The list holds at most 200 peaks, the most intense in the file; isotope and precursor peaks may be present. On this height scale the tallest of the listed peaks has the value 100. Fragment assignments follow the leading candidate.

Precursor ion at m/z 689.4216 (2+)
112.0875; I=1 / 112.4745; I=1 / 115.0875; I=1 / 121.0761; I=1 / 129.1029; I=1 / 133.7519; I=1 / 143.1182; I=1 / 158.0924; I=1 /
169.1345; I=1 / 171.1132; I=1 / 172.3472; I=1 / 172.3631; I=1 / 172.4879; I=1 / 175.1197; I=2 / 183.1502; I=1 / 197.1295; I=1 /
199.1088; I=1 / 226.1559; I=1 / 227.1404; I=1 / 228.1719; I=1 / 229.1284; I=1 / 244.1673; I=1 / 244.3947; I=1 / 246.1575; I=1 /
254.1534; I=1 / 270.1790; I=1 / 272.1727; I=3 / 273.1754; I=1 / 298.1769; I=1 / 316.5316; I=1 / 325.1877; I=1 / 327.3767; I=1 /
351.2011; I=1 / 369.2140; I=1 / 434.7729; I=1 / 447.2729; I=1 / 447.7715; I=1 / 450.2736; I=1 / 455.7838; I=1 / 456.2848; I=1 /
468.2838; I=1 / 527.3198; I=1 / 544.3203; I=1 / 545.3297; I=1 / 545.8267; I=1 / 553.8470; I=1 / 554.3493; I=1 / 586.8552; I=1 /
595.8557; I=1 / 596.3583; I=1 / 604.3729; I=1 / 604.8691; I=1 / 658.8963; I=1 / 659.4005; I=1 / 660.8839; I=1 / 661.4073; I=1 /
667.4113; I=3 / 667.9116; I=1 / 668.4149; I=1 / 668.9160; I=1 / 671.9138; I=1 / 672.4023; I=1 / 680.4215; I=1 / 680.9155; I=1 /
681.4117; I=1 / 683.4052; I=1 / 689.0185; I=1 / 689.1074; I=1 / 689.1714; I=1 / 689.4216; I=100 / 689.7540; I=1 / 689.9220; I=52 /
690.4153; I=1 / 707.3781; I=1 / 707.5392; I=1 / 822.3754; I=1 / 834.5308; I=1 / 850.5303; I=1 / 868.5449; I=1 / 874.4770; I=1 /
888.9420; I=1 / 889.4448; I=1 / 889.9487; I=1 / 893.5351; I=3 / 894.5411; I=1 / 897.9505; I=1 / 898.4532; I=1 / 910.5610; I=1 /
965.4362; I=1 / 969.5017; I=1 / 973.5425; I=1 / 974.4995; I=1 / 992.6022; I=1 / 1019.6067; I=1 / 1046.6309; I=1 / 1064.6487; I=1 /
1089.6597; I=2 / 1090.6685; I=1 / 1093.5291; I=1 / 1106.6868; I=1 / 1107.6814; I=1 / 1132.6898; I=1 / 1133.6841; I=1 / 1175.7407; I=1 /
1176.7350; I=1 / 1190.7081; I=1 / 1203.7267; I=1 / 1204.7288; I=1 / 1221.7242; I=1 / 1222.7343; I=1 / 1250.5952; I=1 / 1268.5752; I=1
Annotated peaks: 175.12 y1 +R; 246.16 y2 +A; 544.32 y5 +GQI; 910.56 y8 +PIR; 455.78 y8^2; 1106.69 y10 +PV; 553.85 y10^2; 604.37 y11^2 +T; 171.11 b2 +GL; 369.21 b4 +TP; 468.28 b5 +V; 834.53 b8 +PIR; 1019.61 b10 +GQ; 1132.69 b11 +I; 1203.73 b12 +A; 158.09 y1-17; 229.13 y2-17; 683.41 y6-17; 893.54 y8-17; 447.27 y8-17^2; 992.60 y9-17; 1089.66 y10-17; 545.33 y10-17^2; 1190.71 y11-17; 595.86 y11-17^2; 254.15 b3-18; 351.20 b4-18; 450.27 b5-18; 143.12 a2; 244.17 a3; 680.42 precursor-18^2; 680.92 precursor-17^2; 689.42 precursor^2; 169.13 int PV-28; 197.13 int PV; 199.11 int TP; 298.18 int TPV; 112.09 imm R-17; 447.77 y8-17^2+i; 456.28 y8^2+i; 545.83 y10-17^2+i; 554.35 y10^2+i; 596.36 y11-17^2+i; 604.87 y11^2+i; 681.41 precursor-17^2+i; 689.92 precursor^2+i; 894.54 y8-17+i; 1090.67 y10-17+i; 1107.68 y10+i; 1133.68 b11+i; 1204.73 b12+i
Proposed sequence: GLTPVPIRGQIAR [secure, 99%]
Formula: C61H108N20O16; Precursor mass error: +2.5 ppm; Matched intensity: 90%; Precursor neutral mass: 1376.829 Da; Order not fixed by the main ion series: G1-L2, P6-R8, G9-Q10
Further peaks fit a co-eluting peptide: KVEAVEFAVKYDDGKDPR, charge 3, m/z 689.36; its peaks: 228.17 b2; 272.17 y2; 527.32 b5; 874.48 b8; 965.44 y8; 973.54 b9; 1093.53 y9

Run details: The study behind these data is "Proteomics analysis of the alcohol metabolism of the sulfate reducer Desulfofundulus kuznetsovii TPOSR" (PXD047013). The biological source of the sample is Desulfofundulus sp. TPOSR. Experimental condition: strain: TPOSR (DSM 110707); genome: GCF_011393055.1; material: cells; treatment: lactate (20 mM) as electron donor; time: mid-exponential phase. Peptides were generated by digestion with trypsin. For these measurements the instrument was Orbitrap Exploris 480 and fragmentation was done by HCD.